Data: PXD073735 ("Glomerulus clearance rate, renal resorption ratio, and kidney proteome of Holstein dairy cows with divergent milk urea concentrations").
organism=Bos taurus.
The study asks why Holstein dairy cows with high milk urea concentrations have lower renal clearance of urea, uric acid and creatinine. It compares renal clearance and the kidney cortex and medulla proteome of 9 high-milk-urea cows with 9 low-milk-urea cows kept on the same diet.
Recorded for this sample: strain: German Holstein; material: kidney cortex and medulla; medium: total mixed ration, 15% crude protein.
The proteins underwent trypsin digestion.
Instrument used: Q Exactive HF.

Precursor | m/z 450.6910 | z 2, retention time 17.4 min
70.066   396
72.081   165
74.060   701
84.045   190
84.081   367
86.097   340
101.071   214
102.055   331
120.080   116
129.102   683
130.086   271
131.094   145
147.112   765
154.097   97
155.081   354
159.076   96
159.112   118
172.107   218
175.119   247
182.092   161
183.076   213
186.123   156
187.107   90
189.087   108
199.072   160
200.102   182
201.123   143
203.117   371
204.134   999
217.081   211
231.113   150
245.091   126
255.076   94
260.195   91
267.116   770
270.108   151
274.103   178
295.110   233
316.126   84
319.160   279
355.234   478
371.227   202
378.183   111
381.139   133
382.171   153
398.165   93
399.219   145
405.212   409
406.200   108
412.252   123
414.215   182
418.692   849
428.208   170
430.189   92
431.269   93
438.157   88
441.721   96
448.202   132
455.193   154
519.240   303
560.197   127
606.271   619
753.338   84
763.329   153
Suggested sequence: M[Oxidation]FSAEN[Deamidated]GK
P(correct): 99%
Next best: none
Modifications: oxidation on M1 and deamidation on N6; Calculated mass: 899.3695 Da; Precursor error: -2.3 ppm; Source protein: Transaldolase (TALDO1, Q2TBL6); Position in protein: 330-337; Protein's organism: Bos taurus; Residues the ladder does not order: none
Fragment assignments: y1+ 147.11 | y2+ 204.13 | y3+ 319.16 | y4+ 448.20 | y5+ 519.24 | y6+ 606.27 | y7+ 753.34 | b2+ 295.11 | y1-H2O+ 129.10 | y1-NH3+ 130.09 | y2-H2O+ 186.12 | y2-NH3+ 187.11 | y4-H2O+ 430.19 | b2-CH4SO+ 231.11 | a2+ 267.12 | parent-CH4SO++ 418.69 | immonium E-H2O 84.05 | immonium K-NH3 84.08 | immonium E 102.06 | immonium F 120.08